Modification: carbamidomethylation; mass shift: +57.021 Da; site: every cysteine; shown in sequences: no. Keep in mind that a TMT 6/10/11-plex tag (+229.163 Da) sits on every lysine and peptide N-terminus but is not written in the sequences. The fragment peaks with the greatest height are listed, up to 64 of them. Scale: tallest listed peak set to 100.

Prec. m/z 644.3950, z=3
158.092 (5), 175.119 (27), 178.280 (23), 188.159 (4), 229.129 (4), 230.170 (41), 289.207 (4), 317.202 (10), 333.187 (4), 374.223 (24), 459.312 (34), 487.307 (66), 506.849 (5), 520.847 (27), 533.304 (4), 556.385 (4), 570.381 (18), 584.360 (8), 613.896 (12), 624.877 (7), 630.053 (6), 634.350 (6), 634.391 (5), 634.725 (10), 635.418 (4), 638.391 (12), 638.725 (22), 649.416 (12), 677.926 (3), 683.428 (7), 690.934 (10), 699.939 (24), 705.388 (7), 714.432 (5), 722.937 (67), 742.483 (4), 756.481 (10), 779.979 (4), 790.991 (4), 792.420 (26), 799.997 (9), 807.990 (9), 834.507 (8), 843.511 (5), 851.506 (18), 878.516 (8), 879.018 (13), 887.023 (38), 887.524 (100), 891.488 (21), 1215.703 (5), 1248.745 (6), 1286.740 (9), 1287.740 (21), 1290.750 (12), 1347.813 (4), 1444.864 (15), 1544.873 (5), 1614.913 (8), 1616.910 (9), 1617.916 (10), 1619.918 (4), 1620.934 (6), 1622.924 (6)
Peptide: SGIPVKVSATLSSAR
Match probability: 0.99
Modified residues: only the fixed ones
Precursor error: +0.8 ppm
Bonds covered: 14 of 14
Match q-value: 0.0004
Observed mass: 1930.163 Da
Specificity: one end was not made by the enzyme
Stretches of unproven order: none
Annotated peaks:
158.092 5 y1-NH3
175.119 27 y1
178.280 23 none
188.159 4 none
229.129 4 y2-NH3
230.170 41 whole tag
289.207 4 a1
317.202 10 b1
333.187 4 y3
374.223 24 b2
459.312 34 a3
487.307 66 b3
506.849 5 none
520.847 27 b6(2+)
533.304 4 y5
556.385 4 none
570.381 18 b7(2+)
584.360 8 b4
613.896 12 b8(2+)
624.877 7 y10(2+)
630.053 6 none
634.350 6 y6
634.391 5 none
634.725 10 none
635.418 4 none
638.391 12 parent-H2O(3+)
638.725 22 parent-NH3(3+)
649.416 12 b9(2+)
677.926 3 none
683.428 7 b5
690.934 10 b10-H2O(2+)
699.939 24 b10(2+)
705.388 7 y7
714.432 5 none
722.937 67 y12(2+)
742.483 4 none
756.481 10 b11(2+)
779.979 4 none
790.991 4 b12-H2O(2+)
792.420 26 y8
799.997 9 b12(2+)
807.990 9 y14(2+)
834.507 8 b13-H2O(2+)
843.511 5 b13(2+)
851.506 18 none
878.516 8 none
879.018 13 none
887.023 38 none
887.524 100 none
891.488 21 y9
1215.703 5 none
1248.745 6 y10
1286.740 9 none
1287.740 21 none
1290.750 12 none
1347.813 4 y11
1444.864 15 y12
1544.873 5 none
1614.913 8 none
1616.910 9 none
1617.916 10 none
1619.918 4 none
1620.934 6 none
1622.924 6 none

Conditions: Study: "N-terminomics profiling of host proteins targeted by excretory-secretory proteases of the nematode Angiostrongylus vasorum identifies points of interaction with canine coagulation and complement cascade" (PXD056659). The study's record names Canis lupus familiaris and Angiostrongylus vasorum. Recorded for this sample: material: serum; health: healthy; tmt channels: Angiostrongylus vasorum ESP-treated and PBS control, 5 dogs each; extract: post-polymer N-terminal peptides (TAILS). The proteins were cleaved with trypsin. Fragmentation was carried out by HCD, with Orbitrap Fusion Lumos as the instrument.